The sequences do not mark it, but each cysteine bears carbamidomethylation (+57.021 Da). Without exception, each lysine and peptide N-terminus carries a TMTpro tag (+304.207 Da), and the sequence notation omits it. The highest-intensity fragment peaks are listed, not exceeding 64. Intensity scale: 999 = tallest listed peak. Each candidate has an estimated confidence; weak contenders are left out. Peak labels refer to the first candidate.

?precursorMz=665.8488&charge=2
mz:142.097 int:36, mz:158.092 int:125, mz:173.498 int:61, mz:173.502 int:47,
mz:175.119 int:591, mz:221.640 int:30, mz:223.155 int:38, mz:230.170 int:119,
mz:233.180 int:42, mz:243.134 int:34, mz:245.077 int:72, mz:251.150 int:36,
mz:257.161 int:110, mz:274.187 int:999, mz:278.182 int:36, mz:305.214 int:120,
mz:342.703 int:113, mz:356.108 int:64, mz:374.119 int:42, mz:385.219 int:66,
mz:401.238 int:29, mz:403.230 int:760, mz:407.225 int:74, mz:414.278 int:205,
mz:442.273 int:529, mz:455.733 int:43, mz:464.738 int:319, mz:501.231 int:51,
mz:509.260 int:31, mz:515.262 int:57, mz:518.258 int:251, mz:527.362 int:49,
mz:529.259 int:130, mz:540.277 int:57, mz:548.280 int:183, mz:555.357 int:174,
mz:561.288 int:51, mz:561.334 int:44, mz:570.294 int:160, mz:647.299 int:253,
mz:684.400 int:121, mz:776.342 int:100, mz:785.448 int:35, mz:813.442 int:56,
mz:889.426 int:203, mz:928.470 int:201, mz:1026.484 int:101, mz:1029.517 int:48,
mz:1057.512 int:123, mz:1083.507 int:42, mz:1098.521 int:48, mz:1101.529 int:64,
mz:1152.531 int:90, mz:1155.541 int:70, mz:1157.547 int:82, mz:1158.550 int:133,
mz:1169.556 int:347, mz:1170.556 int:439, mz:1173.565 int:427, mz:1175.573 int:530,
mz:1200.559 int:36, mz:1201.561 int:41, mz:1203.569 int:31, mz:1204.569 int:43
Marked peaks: 175.119 = y1; 274.187 = y2; 403.230 = y3; 518.258 = y4; 647.299 = y5; 776.342 = y6; 889.426 = y7; 442.273 = b1; 555.357 = b2; 684.400 = b3; 813.442 = b4; 407.225 = b4(2+); 928.470 = b5; 464.738 = b5(2+); 1057.512 = b6; 529.259 = b6(2+); 158.092 = y1-17; 257.161 = y2-17; 385.219 = y3-18; 501.231 = y4-17; 455.733 = b5-18(2+); 414.278 = a1; 527.362 = a2; 785.448 = a4; 1029.517 = a6; 243.134 = internal IE; 245.077 = internal ED; 356.108 = internal EED-18; 374.119 = internal EED; 305.214 = whole tag
Proposed peptide: HIEEDEVR
P(correct): 0.99
Lower-ranked matches: n/a
Mods: only the fixed ones
Elemental formula: C50[13C]7H92N14[15N]2O20
Calculated mass: 1329.6849 Da
Mass error: -1.4 ppm
Intensity explained: 62%
Backbone bonds with an ion: 7 of 7
Observed mass: 1329.683 Da

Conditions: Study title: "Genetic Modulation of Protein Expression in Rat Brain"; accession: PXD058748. The sample was obtained from Rattus norvegicus. Sample details: material: whole brain. Proteolytic enzyme: trypsin. Instrument = Orbitrap Fusion; fragmentation = HCD.